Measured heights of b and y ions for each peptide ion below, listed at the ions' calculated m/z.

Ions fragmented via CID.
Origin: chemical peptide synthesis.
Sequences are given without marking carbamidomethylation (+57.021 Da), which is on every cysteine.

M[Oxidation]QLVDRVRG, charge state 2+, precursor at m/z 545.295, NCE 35
232.140	2	y(2)
244.159	29	y(4)^2
276.101	14	b(2)
301.672	1	y(5)^2
331.209	6	y(3)
351.206	1	y(6)^2
380.195	2	b(6)^2
389.185	25	b(3)
407.748	6	y(7)^2
429.729	2	b(7)^2
471.778	10	y(8)^2
487.310	100	y(4)
488.254	30	b(4)
507.779	31	b(8)^2
602.337	2	y(5)
603.281	40	b(5)
701.405	1	y(6)
759.382	3	b(6)
814.489	1	y(7)
858.450	4	b(7)
942.548	1	y(8)

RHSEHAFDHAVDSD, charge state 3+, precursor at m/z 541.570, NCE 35
191.103	1	b(3)^2
221.077	12	y(2)
255.625	1	b(4)^2
294.167	3	b(2)
322.138	1	y(6)^2
324.154	30	b(5)^2
336.104	9	y(3)
359.673	24	b(6)^2
381.199	2	b(3)
433.207	6	b(7)^2
435.172	4	y(4)
453.185	1	y(8)^2
506.209	7	y(5)
510.242	19	b(4)
557.233	5	y(10)^2
559.250	38	b(9)^2
594.768	72	b(10)^2
621.755	2	y(11)^2
643.268	3	y(6)
644.302	100	b(11)^2
647.301	7	b(5)
665.271	1	y(12)^2
701.816	82	b(12)^2
718.338	3	b(6)
733.800	1	y(13)^2
745.332	24	b(13)^2
758.295	3	y(7)
865.406	3	b(7)
905.364	9	y(8)
976.401	8	y(9)
980.433	7	b(8)
1113.460	1	y(10)
1117.492	1	b(9)
1329.534	1	y(12)

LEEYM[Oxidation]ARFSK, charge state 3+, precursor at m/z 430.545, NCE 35
147.113	1	y(1)
191.110	1	y(3)^2
234.145	1	y(2)
243.134	42	b(2)
269.161	1	y(4)^2
304.679	1	y(5)^2
372.177	4	b(3)
378.197	3	y(6)^2
381.213	1	y(3)
455.210	1	b(7)^2
459.729	20	y(7)^2
528.745	1	b(8)^2
535.240	1	b(4)
537.314	1	y(4)
572.261	6	b(9)^2
588.771	100	y(9)^2
608.352	1	y(5)
682.275	1	b(5)
753.312	1	b(6)
755.387	1	y(6)
909.413	1	b(7)
918.450	1	y(7)

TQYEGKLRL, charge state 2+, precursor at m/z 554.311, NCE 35
230.114	32	b(2)
265.195	2	y(4)^2
288.203	9	y(2)
293.705	1	y(5)^2
354.172	1	b(6)^2
358.227	1	y(6)^2
393.177	11	b(3)
401.287	15	y(3)
439.758	40	y(7)^2
488.764	46	b(8)^2
503.788	12	y(8)^2
522.219	10	b(4)
529.382	7	y(4)
579.241	1	b(5)
586.404	40	y(5)
707.336	2	b(6)
715.446	35	y(6)
820.420	3	b(7)
878.509	100	y(7)
976.521	1	b(8)
1006.568	1	y(8)

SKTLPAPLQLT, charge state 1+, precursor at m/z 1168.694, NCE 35
361.208	1	y(3)
430.266	1	b(4)
474.292	1	y(4)
527.319	1	b(5)
571.345	54	y(5)
598.356	15	b(6)
642.382	4	y(6)
695.409	1	b(7)
739.435	100	y(7)
808.493	13	b(8)
852.519	22	y(8)
936.551	26	b(9)
953.567	6	y(9)
1049.635	92	b(10)
1081.662	1	y(10)

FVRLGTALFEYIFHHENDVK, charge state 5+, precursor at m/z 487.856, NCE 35
147.113	3	y(1)
181.108	1	y(3)^2
202.126	1	b(3)^2
238.129	1	y(4)^2
246.181	46	y(2)
247.144	10	b(2)
247.789	2	y(6)^3
287.179	2	b(5)^2
337.703	3	b(6)^2
342.498	6	y(8)^3
361.208	1	y(3)
371.180	2	y(6)^2
373.221	11	b(7)^2
380.193	12	y(9)^3
403.245	8	b(3)
429.763	23	b(8)^2
434.547	50	y(10)^3
439.709	10	y(7)^2
475.251	5	y(4)
477.561	5	y(11)^3
503.298	17	b(9)^2
513.244	39	y(8)^2
516.329	3	b(4)
526.584	26	y(12)^3
564.279	12	y(13)^3
567.819	35	b(10)^2
569.786	36	y(9)^2
573.351	14	b(5)
587.958	9	y(14)^3
604.294	4	y(5)
611.326	3	b(15)^3
621.641	3	y(15)^3
640.648	16	y(16)^3
649.351	23	b(11)^2
651.317	100	y(10)^2
654.340	4	b(16)^3
674.398	7	b(6)
678.342	1	y(17)^3
692.355	1	b(17)^3
705.893	1	b(12)^2
715.839	24	y(11)^2
730.376	2	y(18)^3
730.697	2	b(18)^3
741.353	4	y(6)
745.436	11	b(7)
763.399	1	y(19)^3
763.720	1	b(19)^3
779.427	1	b(13)^2
789.373	9	y(12)^2
845.915	1	y(13)^2
858.520	8	b(8)
878.411	3	y(7)
881.433	1	y(14)^2
916.486	1	b(15)^2
981.007	1	b(16)^2
1005.588	1	b(9)
1025.480	1	y(8)
1134.631	1	b(10)

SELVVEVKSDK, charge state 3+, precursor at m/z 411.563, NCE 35
147.113	1	y(1)
175.090	2	y(3)^2
217.082	14	b(2)
239.137	1	y(4)^2
262.140	1	y(2)
288.671	3	y(5)^2
330.166	4	b(3)
349.172	1	y(3)
353.193	1	y(6)^2
402.727	18	y(7)^2
429.234	1	b(4)
442.758	1	b(8)^2
452.261	16	y(8)^2
477.267	1	y(4)
508.803	100	y(9)^2
528.303	1	b(5)
543.787	3	b(10)^2
573.324	2	y(10)^2
576.335	1	y(5)
657.345	1	b(6)
705.378	1	y(6)
756.414	1	b(7)
804.446	1	y(7)

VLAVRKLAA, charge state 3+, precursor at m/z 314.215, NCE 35
90.055	1	y(1)
161.092	1	y(2)
213.160	10	b(2)
270.187	2	b(5)^2
274.176	1	y(3)
279.690	1	y(5)^2
284.197	1	b(3)
329.224	1	y(6)^2
364.742	100	y(7)^2
383.265	1	b(4)
390.776	1	b(7)^2
402.271	1	y(4)
421.285	64	y(8)^2
426.295	1	b(8)^2
539.366	1	b(5)
558.372	1	y(5)
657.441	1	y(6)
728.478	1	y(7)

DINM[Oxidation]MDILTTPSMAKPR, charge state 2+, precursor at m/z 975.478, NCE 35
272.172	2	y(2)
343.161	6	b(3)
400.267	7	y(3)
444.242	1	y(8)^2
471.304	15	y(4)
490.197	1	b(4)
494.766	1	y(9)^2
602.344	7	y(5)
607.850	5	y(11)^2
621.237	7	b(5)
665.363	7	y(12)^2
689.376	5	y(6)
730.884	7	y(13)^2
736.264	14	b(6)
786.429	100	y(7)
804.401	8	y(14)^2
839.896	4	b(15)^2
849.348	26	b(7)
861.423	21	y(15)^2
887.477	50	y(8)
888.422	10	b(16)^2
917.965	25	y(16)^2
962.432	18	b(8)
988.524	77	y(9)
1063.480	11	b(9)
1101.609	63	y(10)
1164.527	8	b(10)
1214.693	32	y(11)
1329.719	29	y(12)
1348.612	2	b(12)
1479.653	3	b(13)
1678.785	6	b(15)
1775.838	6	b(16)

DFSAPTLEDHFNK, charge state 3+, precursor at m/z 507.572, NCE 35
147.113	1	y(1)
204.616	1	y(3)^2
261.156	1	y(2)
263.103	11	b(2)
273.145	1	y(4)^2
330.659	1	y(5)^2
350.135	2	b(3)
395.180	1	y(6)^2
408.224	1	y(3)
421.172	1	b(4)
451.722	1	y(7)^2
502.246	1	y(8)^2
518.225	1	b(5)
545.283	1	y(4)
550.772	11	y(9)^2
557.246	1	b(10)^2
586.291	7	y(10)^2
619.272	1	b(6)
629.807	100	y(11)^2
660.310	1	y(5)
687.802	1	b(12)^2
703.341	1	y(12)^2
789.353	1	y(6)
861.399	1	b(8)
902.437	1	y(7)
976.426	1	b(9)
1003.484	1	y(8)
1100.537	1	y(9)
1113.485	1	b(10)
1171.574	1	y(10)
1260.553	1	b(11)

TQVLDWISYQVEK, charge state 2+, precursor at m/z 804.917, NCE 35
230.114	7	b(2)
276.155	4	y(2)
329.182	23	b(3)
375.224	11	y(3)
377.193	1	y(6)^2
442.266	10	b(4)
503.282	17	y(4)
526.774	1	y(8)^2
557.293	17	b(5)
584.288	1	y(9)^2
640.830	1	y(10)^2
666.346	30	y(5)
690.364	6	y(11)^2
743.372	26	b(6)
753.378	100	y(6)
754.393	41	y(12)^2
856.456	42	b(7)
866.462	58	y(7)
943.488	13	b(8)
1052.541	43	y(8)
1106.552	9	b(9)
1167.568	57	y(9)
1234.610	9	b(10)
1280.652	46	y(10)
1333.679	8	b(11)
1379.721	38	y(11)
1462.721	7	b(12)

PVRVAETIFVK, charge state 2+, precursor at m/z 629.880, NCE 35
197.128	3	b(2)
246.181	22	y(2)
262.171	2	b(5)^2
304.194	1	y(5)^2
326.692	9	b(6)^2
353.230	12	b(3)
368.716	9	y(6)^2
377.216	12	b(7)^2
393.250	31	y(3)
404.234	3	y(7)^2
433.758	21	b(8)^2
452.298	9	b(4)
506.334	7	y(4)
507.293	34	b(9)^2
523.335	9	b(5)
531.819	10	y(9)^2
556.827	10	b(10)^2
581.353	8	y(10)^2
607.381	42	y(5)
652.378	37	b(6)
736.424	9	y(6)
753.425	29	b(7)
807.461	6	y(7)
866.509	92	b(8)
906.529	10	y(8)
1013.578	100	b(9)
1062.631	2	y(9)
1112.646	91	b(10)
1161.699	2	y(10)

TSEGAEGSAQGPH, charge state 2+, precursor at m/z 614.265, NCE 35
189.087	2	b(2)
253.130	3	y(2)
298.643	1	y(6)^2
310.151	30	y(3)
318.130	4	b(3)
327.154	1	y(7)^2
375.151	3	b(4)
427.194	1	y(9)^2
438.210	12	y(4)
446.188	11	b(5)
455.704	1	y(10)^2
509.247	24	y(5)
520.226	54	y(11)^2
563.742	9	y(12)^2
575.231	25	b(6)
596.279	44	y(6)
632.252	4	b(7)
653.300	100	y(7)
719.284	6	b(8)
782.343	68	y(8)
790.321	7	b(9)
853.380	16	y(9)
910.401	45	y(10)
918.380	27	b(10)
975.401	3	b(11)
1039.444	10	y(11)
1072.454	1	b(12)
1126.476	1	y(12)